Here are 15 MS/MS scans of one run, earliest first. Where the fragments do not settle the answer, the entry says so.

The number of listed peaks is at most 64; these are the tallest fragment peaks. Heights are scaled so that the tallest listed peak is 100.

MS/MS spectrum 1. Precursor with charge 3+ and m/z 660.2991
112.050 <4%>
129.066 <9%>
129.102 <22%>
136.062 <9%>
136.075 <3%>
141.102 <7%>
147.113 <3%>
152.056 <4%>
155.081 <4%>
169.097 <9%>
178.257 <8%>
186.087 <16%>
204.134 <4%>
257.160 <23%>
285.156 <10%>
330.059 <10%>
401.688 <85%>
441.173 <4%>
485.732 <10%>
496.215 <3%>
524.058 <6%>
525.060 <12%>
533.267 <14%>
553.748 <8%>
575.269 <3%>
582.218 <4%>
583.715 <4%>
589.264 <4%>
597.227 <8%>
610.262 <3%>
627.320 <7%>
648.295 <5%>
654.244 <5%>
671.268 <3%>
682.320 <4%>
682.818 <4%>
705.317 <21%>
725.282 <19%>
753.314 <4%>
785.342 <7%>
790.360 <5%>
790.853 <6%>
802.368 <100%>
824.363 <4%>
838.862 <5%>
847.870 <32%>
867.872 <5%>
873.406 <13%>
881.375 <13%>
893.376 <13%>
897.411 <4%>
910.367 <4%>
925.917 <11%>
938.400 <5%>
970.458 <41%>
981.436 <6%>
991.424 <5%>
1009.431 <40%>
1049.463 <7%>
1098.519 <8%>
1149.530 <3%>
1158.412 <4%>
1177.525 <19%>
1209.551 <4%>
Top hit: GAGVN(deam)SEHQGAPAPGDSNQGK
Match confidence: highly likely, 95%
Close rivals: n/a
Species: Mus musculus
Measured neutral mass: 1977.875 Da
Annotated peaks:
- b2, 129.066
- y1-H2O, 129.102
- int. AP-CO, 141.102
- y1, 147.113
- int. PG, 155.081
- int. AP, 169.097
- b3, 186.087
- y2, 204.134
- a4, 257.160
- b4, 285.156
- y8++, 401.688
- y10++, 485.732
- b11-H2O++, 496.215
- y5, 533.267
- b12++, 553.748
- b13++, 589.264
- y6, 648.295
- y14++, 682.320
- y14++ isotope, 682.818
- y7, 705.317
- b8, 753.314
- y8-NH3, 785.342
- y16++, 790.360
- y8, 802.368
- y17-H2O++, 838.862
- y17++, 847.870
- y9, 873.406
- b9, 881.375
- y18++, 897.411
- y19++, 925.917
- b10, 938.400
- y10, 970.458
- a11, 981.436
- b11-H2O, 991.424
- b11, 1009.431
- y12, 1098.519
- a13, 1149.530
- b13, 1177.525
- y13-NH3, 1209.551

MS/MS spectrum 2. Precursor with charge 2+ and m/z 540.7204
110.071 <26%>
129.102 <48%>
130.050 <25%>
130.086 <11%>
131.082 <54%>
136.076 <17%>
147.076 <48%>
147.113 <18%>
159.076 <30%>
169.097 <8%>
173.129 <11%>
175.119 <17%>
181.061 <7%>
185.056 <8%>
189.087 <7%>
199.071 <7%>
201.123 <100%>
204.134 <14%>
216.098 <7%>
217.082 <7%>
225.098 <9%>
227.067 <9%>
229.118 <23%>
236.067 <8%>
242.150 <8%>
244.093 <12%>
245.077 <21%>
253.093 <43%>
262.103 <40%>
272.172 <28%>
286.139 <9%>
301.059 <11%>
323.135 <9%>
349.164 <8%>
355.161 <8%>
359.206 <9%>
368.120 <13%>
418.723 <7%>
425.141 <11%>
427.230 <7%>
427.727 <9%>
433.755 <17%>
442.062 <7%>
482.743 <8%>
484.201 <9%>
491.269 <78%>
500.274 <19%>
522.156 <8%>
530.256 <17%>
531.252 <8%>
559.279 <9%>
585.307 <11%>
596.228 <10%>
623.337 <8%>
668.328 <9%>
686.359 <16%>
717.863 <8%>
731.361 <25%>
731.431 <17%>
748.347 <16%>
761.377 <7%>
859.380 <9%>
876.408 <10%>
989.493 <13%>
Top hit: DIGSESTEDQ
Match confidence: more likely than not, 65%
Close rivals: other [less likely, 35%]
Measured neutral mass: 1079.426 Da
Annotated peaks:
- y1-NH3, 130.050
- y1, 147.076
- a2, 201.123
- b2, 229.118
- y2-H2O, 244.093
- y2-NH3, 245.077
- y2, 262.103
- b3, 286.139
- b4-H2O, 355.161
- b5-H2O, 484.201

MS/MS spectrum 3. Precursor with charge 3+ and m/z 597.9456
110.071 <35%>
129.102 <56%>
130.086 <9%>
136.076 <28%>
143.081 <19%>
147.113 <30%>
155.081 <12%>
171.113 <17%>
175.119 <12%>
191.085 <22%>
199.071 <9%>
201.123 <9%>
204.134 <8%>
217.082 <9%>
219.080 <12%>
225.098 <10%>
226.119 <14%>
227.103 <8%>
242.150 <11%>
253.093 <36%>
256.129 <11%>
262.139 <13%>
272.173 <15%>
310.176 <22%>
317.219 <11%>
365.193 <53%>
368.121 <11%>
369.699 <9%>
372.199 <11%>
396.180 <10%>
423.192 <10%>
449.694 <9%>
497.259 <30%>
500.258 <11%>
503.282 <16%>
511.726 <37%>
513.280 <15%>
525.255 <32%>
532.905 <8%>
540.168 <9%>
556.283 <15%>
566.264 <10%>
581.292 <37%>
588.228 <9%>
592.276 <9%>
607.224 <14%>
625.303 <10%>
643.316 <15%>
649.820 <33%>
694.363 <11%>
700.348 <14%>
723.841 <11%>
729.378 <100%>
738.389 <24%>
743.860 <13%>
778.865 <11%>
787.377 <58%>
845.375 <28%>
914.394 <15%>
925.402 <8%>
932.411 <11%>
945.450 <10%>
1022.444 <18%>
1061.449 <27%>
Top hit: GRGTPSSSDSEPEGELGK at M+2
Match confidence: almost certain, 99%
Close rivals: n/a
Species: Mus musculus
Measured neutral mass: 1790.815 Da (M+2 peak)
Annotated peaks:
- y1-H2O, 129.102
- y1-NH3, 130.086
- y1, 147.113
- y2, 204.134
- int. GTP, 256.129
- y3, 317.219
- y7++, 365.193
- b4, 372.199
- b9++, 423.192
- y5, 503.282
- b6, 556.283
- b7-H2O, 625.303
- b7, 643.316
- y7, 729.378
- b9, 845.375
- b10-H2O, 914.394
- b10, 932.411
- y9, 945.450
- b11, 1061.449

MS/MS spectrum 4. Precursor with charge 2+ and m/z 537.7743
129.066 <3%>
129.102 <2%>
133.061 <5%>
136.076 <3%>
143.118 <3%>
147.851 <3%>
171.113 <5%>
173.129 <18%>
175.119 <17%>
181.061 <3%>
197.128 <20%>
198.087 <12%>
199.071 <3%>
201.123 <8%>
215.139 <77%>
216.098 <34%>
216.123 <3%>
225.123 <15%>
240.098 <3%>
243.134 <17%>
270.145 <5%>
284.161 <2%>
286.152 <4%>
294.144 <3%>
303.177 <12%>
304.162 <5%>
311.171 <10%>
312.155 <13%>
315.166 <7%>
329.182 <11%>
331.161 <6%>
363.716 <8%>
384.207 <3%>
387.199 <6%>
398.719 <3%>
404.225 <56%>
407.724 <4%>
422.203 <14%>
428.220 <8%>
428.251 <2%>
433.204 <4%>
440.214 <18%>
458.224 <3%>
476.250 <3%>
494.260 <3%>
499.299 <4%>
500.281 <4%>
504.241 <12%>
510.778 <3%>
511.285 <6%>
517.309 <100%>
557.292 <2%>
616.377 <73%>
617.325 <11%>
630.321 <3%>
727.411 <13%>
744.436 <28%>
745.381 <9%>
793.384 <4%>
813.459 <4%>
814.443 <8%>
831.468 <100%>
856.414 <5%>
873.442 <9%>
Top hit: SLQQ(deam)LAEER
Match confidence: about even, 45%
Close rivals: SLQQLAEER at M+1 [less likely, 35%]; SLQ(deam)QLAEER [less likely, 15%]
Species: Mus musculus
Measured neutral mass: 1073.534 Da
Annotated peaks for the first candidate:
- a2, 173.129
- y1, 175.119
- b2, 201.123
- y2-H2O, 286.152
- y2, 304.162
- b3-H2O, 311.171
- b3-NH3, 312.155
- b3, 329.182
- y3, 433.204
- b4-H2O, 440.214
- b4, 458.224
- y8++, 494.260
- y4, 504.241
- y5, 617.325
- y7-H2O, 856.414

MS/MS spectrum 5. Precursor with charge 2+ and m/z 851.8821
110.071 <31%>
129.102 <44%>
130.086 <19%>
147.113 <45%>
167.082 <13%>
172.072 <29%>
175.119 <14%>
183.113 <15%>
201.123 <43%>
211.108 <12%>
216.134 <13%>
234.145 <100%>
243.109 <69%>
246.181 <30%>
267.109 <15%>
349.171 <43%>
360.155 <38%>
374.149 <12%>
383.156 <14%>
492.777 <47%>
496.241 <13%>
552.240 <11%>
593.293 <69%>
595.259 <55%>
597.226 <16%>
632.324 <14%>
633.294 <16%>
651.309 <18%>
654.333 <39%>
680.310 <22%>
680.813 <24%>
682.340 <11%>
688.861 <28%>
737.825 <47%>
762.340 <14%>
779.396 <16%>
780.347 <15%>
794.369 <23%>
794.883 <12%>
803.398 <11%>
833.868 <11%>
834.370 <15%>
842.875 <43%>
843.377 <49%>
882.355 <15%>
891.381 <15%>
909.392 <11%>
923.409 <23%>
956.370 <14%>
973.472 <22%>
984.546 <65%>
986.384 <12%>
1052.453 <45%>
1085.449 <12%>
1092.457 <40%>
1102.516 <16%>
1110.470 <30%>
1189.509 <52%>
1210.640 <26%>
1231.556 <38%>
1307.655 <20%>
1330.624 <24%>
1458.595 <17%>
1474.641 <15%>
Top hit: EVN(deam)GIHEESNPFDSK
Match confidence: almost certain, 99%
Close rivals: n/a
Species: Mus musculus
Measured neutral mass: 1701.750 Da
Annotated peaks:
- imm. H, 110.071
- y1-H2O, 129.102
- y1-NH3, 130.086
- y1, 147.113
- a2, 201.123
- b2-H2O, 211.108
- y2-H2O, 216.134
- y2, 234.145
- int. HE, 267.109
- y3, 349.171
- int. PFD, 360.155
- b4-H2O, 383.156
- y4, 496.241
- y5, 593.293
- y10++, 595.259
- b6-H2O, 633.294
- b6, 651.309
- y12++, 680.310
- y12++ isotope, 680.813
- y13++, 737.825
- b7-H2O, 762.340
- b7, 780.347
- y7, 794.369
- precursor-H2O++, 842.875
- precursor-H2O++ isotope, 843.377
- b8-H2O, 891.381
- b8, 909.392
- y8, 923.409
- y9, 1052.453
- b10-H2O, 1092.457
- b10, 1110.470
- y10, 1189.509
- y13, 1474.641

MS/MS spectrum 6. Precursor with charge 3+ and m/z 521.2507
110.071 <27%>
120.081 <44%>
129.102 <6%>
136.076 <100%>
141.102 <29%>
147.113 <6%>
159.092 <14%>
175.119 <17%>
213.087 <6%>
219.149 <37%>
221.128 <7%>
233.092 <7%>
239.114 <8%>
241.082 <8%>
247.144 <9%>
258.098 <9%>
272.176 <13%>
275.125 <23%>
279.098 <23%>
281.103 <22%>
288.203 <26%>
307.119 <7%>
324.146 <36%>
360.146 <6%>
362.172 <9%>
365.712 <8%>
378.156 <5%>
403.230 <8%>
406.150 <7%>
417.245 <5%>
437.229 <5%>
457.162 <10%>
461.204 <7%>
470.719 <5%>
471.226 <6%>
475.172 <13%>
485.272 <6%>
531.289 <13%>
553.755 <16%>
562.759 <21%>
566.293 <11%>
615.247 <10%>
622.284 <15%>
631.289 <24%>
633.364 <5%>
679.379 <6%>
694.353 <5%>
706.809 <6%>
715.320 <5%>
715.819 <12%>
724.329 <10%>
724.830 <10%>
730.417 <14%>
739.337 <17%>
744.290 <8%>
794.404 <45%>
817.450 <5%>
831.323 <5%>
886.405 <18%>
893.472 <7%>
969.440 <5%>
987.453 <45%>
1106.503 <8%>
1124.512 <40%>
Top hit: GDRGNDESPIEMIK at M+1
Match confidence: more likely than not, 80%
Close rivals: other [less likely, 20%]
Measured neutral mass: 1560.730 Da (M+1 peak)
Annotated peaks:
- y1-H2O, 129.102
- y1, 147.113
- y6++, 365.712
- b6, 615.247
- y5, 633.364
- y6, 730.417
- b7, 744.290
- y7, 817.450
- b8, 831.323

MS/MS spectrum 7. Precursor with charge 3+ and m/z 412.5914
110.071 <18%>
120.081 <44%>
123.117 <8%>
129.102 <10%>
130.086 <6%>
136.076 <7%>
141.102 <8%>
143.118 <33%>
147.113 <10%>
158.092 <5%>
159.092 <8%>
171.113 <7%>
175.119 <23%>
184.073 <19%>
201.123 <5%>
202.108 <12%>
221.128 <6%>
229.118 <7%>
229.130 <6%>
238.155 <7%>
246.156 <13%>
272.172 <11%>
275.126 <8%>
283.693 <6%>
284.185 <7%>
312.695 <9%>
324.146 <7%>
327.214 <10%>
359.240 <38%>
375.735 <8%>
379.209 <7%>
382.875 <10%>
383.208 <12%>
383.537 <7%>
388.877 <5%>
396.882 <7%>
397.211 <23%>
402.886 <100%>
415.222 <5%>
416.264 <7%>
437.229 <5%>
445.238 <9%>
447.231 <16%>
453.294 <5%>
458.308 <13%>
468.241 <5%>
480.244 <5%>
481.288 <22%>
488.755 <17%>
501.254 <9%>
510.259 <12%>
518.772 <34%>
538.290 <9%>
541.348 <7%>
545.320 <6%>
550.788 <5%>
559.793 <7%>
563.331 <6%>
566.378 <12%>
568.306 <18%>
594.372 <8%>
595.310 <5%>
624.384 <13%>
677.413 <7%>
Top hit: GIRPGLTT(-h2o)VLAR
Match confidence: more likely than not, 70%
Close rivals: GIRPGLT(-h2o)TVLAR [less likely, 20%]
Species: Mus musculus
Measured neutral mass: 1234.752 Da
Annotated peaks for the first candidate:
- a2, 143.118
- y1-NH3, 158.092
- b2, 171.113
- y1, 175.119
- y2-NH3, 229.130
- y2, 246.156
- y6-H2O++, 312.695
- b3, 327.214
- y3, 359.240
- a5, 453.294
- y4, 458.308
- b5, 481.288
- y5, 541.348
- a6, 566.378
- b6, 594.372
- y6-H2O, 624.384
- b7-H2O, 677.413

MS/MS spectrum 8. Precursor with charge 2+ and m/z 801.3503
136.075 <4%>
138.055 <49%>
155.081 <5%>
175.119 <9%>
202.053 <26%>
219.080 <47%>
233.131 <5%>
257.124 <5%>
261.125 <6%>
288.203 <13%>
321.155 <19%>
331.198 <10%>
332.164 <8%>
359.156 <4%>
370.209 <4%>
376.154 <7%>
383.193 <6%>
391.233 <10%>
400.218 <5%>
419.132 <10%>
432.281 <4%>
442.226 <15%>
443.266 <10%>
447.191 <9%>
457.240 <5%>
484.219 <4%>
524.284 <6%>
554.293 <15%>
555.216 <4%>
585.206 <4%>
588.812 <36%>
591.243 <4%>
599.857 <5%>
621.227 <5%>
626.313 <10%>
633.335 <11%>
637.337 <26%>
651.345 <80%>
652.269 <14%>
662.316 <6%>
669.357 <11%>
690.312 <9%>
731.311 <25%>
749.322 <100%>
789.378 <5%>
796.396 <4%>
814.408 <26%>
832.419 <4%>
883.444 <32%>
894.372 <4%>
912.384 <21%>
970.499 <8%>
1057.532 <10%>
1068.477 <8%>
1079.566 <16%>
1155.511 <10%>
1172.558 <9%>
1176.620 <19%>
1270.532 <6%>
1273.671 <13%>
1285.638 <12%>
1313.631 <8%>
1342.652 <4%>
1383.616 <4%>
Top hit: AM(ox)LDSGVYPPGS(ph)PSK
Match confidence: highly likely, 85%
Close rivals: AM(ox)LDSGVYPPGSPS(ph)K [less likely, 15%]
Species: Mus musculus
Measured neutral mass: 1600.686 Da
Annotated peaks for the first candidate:
- imm. Y, 136.075
- b2-CH4SO, 155.081
- b2, 219.080
- int. M(ox)L-CO, 233.131
- int. M(ox)L, 261.125
- y3, 331.198
- b3, 332.164
- int. DSGV, 359.156
- int. M(ox)LD, 376.154
- b4-CH4SO, 383.193
- y4-H3PO4, 400.218
- int. PPGS(ph), 419.132
- b4, 447.191
- y5-H3PO4, 457.240
- y6-H3PO4, 554.293
- y5, 555.216
- b6, 591.243
- b7-CH4SO, 626.313
- y7-H3PO4, 651.345
- y6, 652.269
- a7, 662.316
- b7, 690.312
- y7-H2O, 731.311
- y7, 749.322
- b8-CH4SO, 789.378
- y8-H3PO4, 814.408
- y8-H2O, 894.372
- y8, 912.384
- y10-H3PO4, 970.499
- y11-H3PO4, 1057.532
- y10, 1068.477
- y11, 1155.511
- y12-H3PO4, 1172.558
- y12, 1270.532
- y13-H3PO4, 1285.638
- y13, 1383.616

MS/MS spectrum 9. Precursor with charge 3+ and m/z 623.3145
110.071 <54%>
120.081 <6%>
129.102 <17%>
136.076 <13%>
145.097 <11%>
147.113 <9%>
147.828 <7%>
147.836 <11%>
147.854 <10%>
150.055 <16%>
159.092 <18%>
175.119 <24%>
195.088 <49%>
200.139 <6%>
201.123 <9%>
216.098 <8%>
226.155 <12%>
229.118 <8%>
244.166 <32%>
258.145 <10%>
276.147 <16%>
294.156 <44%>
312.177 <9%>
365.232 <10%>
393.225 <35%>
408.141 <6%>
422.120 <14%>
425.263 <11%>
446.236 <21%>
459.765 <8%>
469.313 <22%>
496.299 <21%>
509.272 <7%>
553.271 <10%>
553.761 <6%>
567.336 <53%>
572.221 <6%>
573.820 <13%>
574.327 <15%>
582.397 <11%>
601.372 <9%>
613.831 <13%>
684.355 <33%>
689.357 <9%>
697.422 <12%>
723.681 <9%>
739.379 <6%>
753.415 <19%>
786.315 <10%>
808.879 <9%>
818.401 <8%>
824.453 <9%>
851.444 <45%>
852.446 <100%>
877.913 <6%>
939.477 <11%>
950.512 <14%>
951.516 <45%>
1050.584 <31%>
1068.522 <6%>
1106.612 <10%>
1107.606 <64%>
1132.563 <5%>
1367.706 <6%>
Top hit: N(deam)GLSQPSEEEVDIPKPK
Match confidence: highly likely, 85%
Close rivals: other [less likely, 15%]
Species: Mus musculus
Measured neutral mass: 1866.922 Da
Annotated peaks:
- y1-H2O, 129.102
- y1, 147.113
- y2-H2O, 226.155
- y2, 244.166
- a3, 258.145
- y4, 469.313
- y5, 582.397
- y12++, 684.355
- y6, 697.422
- y13-H2O++, 739.379
- y12, 1367.706

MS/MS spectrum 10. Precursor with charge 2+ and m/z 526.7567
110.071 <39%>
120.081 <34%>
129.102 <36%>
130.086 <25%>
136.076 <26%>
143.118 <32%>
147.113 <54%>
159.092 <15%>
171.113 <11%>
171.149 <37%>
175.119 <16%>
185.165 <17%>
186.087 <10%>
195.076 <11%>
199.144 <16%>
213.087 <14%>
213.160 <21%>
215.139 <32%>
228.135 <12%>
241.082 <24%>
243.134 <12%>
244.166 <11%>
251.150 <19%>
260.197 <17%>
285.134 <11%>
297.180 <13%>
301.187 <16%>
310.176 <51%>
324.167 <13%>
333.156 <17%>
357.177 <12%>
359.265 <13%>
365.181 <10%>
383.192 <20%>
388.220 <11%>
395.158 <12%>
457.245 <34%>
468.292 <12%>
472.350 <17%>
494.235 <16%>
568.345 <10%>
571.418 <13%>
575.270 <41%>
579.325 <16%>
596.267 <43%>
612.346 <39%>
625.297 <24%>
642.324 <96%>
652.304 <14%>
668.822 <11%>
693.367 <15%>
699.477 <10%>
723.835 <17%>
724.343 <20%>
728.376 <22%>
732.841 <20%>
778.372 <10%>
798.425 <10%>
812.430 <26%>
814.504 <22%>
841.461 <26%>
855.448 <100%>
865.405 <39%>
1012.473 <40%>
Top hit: EE(-h2o)GLNAFYK
Match confidence: about even, 45%
Close rivals: E(-h2o)EGLNAFYK [about even, 45%]
Species: Mus musculus
Measured neutral mass: 1051.499 Da
Annotated peaks for the first candidate:
- imm. F, 120.081
- y1-H2O, 129.102
- y1-NH3, 130.086
- imm. Y, 136.076
- y1, 147.113
- a2, 213.087
- b2, 241.082
- y2, 310.176
- int. NAF, 333.156
- y3, 457.245
- b6, 596.267
- y5-NH3, 625.297
- y5, 642.324
- y7, 812.430

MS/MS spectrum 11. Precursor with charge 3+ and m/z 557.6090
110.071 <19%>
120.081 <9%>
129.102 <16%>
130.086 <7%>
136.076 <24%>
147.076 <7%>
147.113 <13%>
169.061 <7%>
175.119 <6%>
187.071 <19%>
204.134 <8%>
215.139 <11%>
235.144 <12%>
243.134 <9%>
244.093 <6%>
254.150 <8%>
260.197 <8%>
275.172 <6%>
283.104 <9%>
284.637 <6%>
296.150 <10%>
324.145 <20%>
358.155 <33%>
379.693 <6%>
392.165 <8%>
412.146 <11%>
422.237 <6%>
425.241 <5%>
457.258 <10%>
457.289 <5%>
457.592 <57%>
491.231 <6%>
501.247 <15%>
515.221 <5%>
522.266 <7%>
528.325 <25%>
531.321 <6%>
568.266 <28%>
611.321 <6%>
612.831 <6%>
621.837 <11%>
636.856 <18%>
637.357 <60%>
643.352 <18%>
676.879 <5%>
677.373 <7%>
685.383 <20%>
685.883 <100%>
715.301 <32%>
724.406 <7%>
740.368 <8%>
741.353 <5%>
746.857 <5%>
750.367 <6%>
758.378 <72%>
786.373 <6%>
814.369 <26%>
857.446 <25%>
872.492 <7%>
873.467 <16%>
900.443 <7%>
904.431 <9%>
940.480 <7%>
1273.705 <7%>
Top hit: HWPFM(ox)VVN(deam)DAGRPK
Match confidence: almost certain, 99%
Close rivals: n/a
Species: Mus musculus
Measured neutral mass: 1669.805 Da
Annotated peaks:
- imm. H, 110.071
- imm. F, 120.081
- y1-H2O, 129.102
- y1-NH3, 130.086
- y1, 147.113
- int. DAG, 244.093
- b4++, 284.637
- a2, 296.150
- b2, 324.145
- b5++, 358.155
- y7++, 379.693
- int. PFM(ox), 392.165
- y4, 457.289
- int. PFM(ox)V, 491.231
- y5, 528.325
- b4, 568.266
- y6, 643.352
- b5, 715.301
- y7-H2O, 740.368
- y7-NH3, 741.353
- b6-CH4SO, 750.367
- y7, 758.378
- a6, 786.373
- b6, 814.369
- y8, 857.446

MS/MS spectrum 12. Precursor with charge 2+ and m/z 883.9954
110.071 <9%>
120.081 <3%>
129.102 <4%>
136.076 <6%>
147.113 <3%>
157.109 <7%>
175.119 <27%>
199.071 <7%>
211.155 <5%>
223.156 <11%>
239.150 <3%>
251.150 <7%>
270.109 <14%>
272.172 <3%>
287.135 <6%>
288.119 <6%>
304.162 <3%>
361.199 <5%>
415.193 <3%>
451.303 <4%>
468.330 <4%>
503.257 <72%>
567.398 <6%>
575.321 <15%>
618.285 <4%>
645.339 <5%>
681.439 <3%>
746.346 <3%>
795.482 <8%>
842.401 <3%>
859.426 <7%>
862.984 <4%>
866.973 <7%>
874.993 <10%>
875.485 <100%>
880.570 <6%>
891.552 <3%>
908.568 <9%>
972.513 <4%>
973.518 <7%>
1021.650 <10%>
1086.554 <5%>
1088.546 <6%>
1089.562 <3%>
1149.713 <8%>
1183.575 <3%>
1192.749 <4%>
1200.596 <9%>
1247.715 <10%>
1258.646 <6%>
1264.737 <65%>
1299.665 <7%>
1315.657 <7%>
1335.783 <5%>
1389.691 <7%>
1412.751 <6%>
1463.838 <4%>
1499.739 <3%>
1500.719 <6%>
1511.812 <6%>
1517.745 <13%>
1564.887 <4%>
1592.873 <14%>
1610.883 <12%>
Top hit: RVVLVNNILQN(deam)AQER
Match confidence: almost certain, 99%
Close rivals: n/a
Species: Mus musculus
Measured neutral mass: 1765.976 Da
Annotated peaks:
- y1-H2O, 157.109
- y1, 175.119
- b2-NH3, 239.150
- y2-NH3, 287.135
- y2, 304.162
- y3-NH3, 415.193
- b4-NH3, 451.303
- b4, 468.330
- y4, 503.257
- b5, 567.398
- y5, 618.285
- b6, 681.439
- y6, 746.346
- b7, 795.482
- y7-NH3, 842.401
- y7, 859.426
- precursor-H2O++, 874.993
- precursor-NH3++, 875.485
- a8, 880.570
- b8, 908.568
- y8, 972.513
- b9, 1021.650
- y9, 1086.554
- b10, 1149.713
- y10-NH3, 1183.575
- y10, 1200.596
- b11-NH3, 1247.715
- b11, 1264.737
- y11, 1299.665
- b12, 1335.783
- y12, 1412.751
- b13, 1463.838
- y13, 1511.812
- a14, 1564.887
- b14, 1592.873
- y14, 1610.883

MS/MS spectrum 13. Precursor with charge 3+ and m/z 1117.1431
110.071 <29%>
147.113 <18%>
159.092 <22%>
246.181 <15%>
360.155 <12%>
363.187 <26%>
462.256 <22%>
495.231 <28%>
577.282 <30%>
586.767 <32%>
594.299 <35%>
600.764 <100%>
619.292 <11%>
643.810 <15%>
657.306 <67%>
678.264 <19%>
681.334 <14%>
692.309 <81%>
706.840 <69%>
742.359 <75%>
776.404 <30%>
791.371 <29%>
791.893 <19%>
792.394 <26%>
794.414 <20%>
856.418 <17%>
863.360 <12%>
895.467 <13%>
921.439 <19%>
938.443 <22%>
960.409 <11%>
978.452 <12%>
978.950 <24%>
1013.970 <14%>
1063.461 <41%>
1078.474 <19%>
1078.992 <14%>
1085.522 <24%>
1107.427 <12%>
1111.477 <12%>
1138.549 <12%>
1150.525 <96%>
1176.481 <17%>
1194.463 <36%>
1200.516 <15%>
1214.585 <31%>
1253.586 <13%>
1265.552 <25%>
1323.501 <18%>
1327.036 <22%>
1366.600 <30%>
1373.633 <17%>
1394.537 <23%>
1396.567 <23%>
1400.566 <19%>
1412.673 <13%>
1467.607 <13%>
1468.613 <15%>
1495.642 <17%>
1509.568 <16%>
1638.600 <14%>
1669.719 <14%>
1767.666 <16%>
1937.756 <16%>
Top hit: C(pyrocam)GSGPVHISGQHLVAVEEDAESEDEDEEDVK
Match confidence: more likely than not, 65%
Close rivals: other [less likely, 35%]
Measured neutral mass: 3348.407 Da
Annotated peaks:
- imm. H, 110.071
- y1, 147.113
- y2, 246.181
- b12++, 600.764
- y5, 619.292
- b13++, 657.306
- b7, 678.264
- b14++, 706.840
- b15++, 742.359
- b16++, 791.893
- b16++ isotope, 792.394
- b17++, 856.418
- y7, 863.360
- b19++, 978.452
- b19++ isotope, 978.950
- b20++, 1013.970
- b11, 1063.461
- y9, 1107.427
- precursor-NH3+++, 1111.477
- y10, 1194.463
- b12, 1200.516
- y11, 1323.501
- y12, 1394.537
- b14, 1412.673
- y13, 1509.568
- y14, 1638.600
- y15, 1767.666
- y17, 1937.756

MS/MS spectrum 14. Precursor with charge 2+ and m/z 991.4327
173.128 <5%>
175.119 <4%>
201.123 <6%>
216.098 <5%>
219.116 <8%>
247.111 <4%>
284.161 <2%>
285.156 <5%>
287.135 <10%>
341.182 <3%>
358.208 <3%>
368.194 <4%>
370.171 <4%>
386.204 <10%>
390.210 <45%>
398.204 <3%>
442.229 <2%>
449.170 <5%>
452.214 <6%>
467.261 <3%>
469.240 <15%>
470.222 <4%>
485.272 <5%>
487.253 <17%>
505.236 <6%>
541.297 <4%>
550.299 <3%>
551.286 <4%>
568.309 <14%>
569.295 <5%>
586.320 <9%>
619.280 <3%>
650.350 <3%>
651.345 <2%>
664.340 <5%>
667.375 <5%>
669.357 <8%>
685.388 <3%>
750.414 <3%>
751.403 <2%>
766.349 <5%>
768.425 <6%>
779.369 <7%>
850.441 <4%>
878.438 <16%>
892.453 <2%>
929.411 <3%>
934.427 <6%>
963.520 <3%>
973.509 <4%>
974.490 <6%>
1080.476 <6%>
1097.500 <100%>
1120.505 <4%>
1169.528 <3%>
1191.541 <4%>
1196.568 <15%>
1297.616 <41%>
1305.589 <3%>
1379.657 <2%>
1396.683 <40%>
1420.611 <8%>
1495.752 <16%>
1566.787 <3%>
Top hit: M(ox)VSDIN(deam)NAWGC(cam)LEQAEK
Match confidence: more likely than not, 70%
Close rivals: M(ox)VSDINN(deam)AWGC(cam)LEQAEK [less likely, 5%]; other [less likely, 25%]
Measured neutral mass: 1980.851 Da
Annotated peaks for the first candidate:
- a2, 219.116
- b2, 247.111
- b4, 449.170
- y8, 934.427
- y9, 1120.505
- y10, 1191.541
- y11, 1305.589
- y12, 1420.611

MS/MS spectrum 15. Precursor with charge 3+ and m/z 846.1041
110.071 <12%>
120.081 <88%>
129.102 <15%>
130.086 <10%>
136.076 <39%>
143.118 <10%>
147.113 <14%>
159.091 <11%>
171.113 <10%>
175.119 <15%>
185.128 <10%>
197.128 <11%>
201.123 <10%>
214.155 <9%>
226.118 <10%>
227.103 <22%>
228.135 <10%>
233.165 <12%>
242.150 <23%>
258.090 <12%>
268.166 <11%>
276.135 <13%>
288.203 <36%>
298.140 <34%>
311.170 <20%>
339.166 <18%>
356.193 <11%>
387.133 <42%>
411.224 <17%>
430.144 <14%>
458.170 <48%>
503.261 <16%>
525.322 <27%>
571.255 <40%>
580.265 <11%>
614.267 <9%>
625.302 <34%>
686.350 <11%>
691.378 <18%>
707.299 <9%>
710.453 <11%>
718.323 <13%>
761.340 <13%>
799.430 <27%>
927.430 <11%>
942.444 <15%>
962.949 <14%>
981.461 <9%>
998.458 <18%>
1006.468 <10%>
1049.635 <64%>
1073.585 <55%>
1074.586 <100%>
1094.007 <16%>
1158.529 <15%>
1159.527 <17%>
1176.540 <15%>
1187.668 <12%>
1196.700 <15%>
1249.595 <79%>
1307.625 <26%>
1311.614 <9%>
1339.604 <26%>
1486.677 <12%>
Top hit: LREEWNNFSYFPEITHIVIK at M+1
Match confidence: highly likely, 90%
Close rivals: n/a
Species: Mus musculus
Measured neutral mass: 2535.290 Da (M+1 peak)
Annotated peaks:
- imm. H, 110.071
- imm. F, 120.081
- y1-H2O, 129.102
- y1-NH3, 130.086
- imm. Y, 136.076
- y1, 147.113
- imm. W, 159.091
- y9++, 525.322
- b9-NH3++, 580.265
- int. PEITHI, 691.378
- y6, 710.453
- b7, 942.444
- y9, 1049.635
- b9-H2O, 1158.529
- b9-NH3, 1159.527
- b9, 1176.540
- y10, 1196.700
- a10, 1311.614
- b10, 1339.604
- b11, 1486.677

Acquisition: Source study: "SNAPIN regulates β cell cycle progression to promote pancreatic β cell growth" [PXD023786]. The biological source of the sample is Mus musculus. Anti-Flag immunoprecipitation eluates from Min6 cells were reduced with DTT, alkylated with iodoacetamide, digested with trypsin on 10 kDa filters (FASP), desalted on StageTips, and analysed by shotgun LC-MS/MS on an Orbitrap Fusion Lumos. Sample details: strain: Min6; material: pancreatic beta cell line cells; treatment: anti-Flag pull-down; extract: Flag immunoprecipitation eluate. Proteins were cut into peptides with trypsin. Spectra were acquired by HCD fragmentation; the instrument was Orbitrap Fusion Lumos.